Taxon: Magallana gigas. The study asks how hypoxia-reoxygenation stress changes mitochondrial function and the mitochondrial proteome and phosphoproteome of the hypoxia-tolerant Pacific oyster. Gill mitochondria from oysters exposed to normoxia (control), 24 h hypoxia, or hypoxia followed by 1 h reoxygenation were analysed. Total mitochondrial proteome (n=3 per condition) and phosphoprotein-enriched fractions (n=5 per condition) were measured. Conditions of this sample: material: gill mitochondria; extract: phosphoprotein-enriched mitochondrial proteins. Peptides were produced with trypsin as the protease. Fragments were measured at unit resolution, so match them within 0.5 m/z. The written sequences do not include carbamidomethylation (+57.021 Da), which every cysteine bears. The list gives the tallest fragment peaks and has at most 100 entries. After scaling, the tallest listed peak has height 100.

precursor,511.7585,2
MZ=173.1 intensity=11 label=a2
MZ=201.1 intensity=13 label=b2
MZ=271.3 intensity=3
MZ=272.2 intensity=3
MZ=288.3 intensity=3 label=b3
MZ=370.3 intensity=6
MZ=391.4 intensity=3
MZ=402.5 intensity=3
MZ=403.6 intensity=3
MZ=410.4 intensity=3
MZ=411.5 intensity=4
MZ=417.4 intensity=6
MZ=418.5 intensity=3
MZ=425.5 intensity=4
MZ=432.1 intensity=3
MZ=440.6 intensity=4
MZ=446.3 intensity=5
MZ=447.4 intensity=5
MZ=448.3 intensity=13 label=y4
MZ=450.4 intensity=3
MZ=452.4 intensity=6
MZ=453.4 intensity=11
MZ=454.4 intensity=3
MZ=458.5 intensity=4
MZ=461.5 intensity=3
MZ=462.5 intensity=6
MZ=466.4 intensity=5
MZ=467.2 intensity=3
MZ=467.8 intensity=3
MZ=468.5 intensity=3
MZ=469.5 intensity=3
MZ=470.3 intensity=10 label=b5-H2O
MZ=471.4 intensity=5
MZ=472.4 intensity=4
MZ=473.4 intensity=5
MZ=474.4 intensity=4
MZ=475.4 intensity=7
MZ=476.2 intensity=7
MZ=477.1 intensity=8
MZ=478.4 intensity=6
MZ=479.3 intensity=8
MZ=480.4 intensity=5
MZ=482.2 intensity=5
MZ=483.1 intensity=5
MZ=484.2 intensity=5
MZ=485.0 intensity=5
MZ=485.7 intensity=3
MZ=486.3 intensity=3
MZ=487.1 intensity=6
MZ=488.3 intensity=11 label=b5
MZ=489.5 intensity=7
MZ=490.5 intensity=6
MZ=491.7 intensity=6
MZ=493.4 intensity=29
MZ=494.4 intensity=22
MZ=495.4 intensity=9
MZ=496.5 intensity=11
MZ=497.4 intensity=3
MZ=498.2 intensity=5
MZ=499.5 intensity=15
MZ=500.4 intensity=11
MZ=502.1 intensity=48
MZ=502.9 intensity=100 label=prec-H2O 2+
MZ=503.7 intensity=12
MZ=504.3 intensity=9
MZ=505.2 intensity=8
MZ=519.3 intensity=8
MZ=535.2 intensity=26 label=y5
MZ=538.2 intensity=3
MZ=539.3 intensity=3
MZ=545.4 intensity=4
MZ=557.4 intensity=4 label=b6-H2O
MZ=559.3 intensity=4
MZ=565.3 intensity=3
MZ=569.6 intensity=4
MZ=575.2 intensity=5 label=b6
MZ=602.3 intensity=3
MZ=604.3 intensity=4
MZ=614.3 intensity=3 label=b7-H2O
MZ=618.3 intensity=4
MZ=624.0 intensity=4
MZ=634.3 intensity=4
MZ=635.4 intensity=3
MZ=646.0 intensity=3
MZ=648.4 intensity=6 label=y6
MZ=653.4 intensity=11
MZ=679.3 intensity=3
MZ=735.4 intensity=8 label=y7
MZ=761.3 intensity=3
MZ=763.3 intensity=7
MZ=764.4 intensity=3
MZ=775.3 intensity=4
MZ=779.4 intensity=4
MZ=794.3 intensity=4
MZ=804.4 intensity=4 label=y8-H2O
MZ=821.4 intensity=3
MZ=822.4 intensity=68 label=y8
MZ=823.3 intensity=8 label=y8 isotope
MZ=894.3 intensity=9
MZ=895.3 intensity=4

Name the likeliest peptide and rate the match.
TVSSLSGSER
Match probability: 0.99